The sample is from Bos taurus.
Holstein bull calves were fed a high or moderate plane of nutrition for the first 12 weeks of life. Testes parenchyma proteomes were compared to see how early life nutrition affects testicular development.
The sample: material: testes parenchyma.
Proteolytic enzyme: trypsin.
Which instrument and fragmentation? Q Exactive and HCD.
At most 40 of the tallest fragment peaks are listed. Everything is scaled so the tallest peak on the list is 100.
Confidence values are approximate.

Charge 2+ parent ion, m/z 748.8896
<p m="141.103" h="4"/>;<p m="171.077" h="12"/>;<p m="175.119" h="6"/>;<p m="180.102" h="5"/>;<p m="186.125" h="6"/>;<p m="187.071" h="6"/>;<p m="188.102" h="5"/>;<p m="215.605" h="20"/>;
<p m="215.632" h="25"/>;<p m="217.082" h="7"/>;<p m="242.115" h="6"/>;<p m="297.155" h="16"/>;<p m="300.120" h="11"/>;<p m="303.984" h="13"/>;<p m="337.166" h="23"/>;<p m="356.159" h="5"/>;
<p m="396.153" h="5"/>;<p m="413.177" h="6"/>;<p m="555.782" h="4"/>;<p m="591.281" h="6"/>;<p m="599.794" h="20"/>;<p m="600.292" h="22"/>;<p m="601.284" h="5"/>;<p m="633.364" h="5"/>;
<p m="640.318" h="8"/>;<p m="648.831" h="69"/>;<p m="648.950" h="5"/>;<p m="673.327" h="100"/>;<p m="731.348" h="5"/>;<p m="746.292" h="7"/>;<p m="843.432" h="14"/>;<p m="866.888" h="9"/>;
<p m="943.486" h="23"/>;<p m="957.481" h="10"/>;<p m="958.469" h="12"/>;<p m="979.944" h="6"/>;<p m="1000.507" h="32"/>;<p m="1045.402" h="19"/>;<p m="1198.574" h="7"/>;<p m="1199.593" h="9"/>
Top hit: LSPAQGPPQTQSSAK
Probability: 0.90
PTMs: none
Elemental formula: C63H105N19O23
Theoretical neutral mass: 1495.7631 Da
Precursor error: +1.1 ppm
Backbone bonds with an ion: 4 of 14
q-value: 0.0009
Fragment matches: [(648.831, "y13²⁺"), (1000.507, "y10"), (943.486, "y9"), (297.155, "internal-PAQ"), (1199.593, "y12"), (640.318, "y13-NH3²⁺"), (555.782, "y11-H2O²⁺")]